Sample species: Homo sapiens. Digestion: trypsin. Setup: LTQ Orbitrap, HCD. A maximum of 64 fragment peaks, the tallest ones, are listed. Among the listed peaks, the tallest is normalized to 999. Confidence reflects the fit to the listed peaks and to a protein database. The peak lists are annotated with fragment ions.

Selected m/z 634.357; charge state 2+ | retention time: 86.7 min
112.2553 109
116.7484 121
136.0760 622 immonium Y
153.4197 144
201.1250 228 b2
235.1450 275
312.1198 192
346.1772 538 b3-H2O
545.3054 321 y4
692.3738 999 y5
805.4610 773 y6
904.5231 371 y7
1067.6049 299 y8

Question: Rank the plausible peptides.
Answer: LSYVLFIQER - 99%

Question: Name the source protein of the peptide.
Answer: Glycerol-3-phosphate acyltransferase 1, mitochondrial (GPAM, Q9HCL2), residues 109 to 118.

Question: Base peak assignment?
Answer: Peak m/z 692.3738 -> y5: the last 5 residues (FIQER), charge 1+.

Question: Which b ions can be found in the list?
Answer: b2.

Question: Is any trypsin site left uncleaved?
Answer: Missed sites: 0.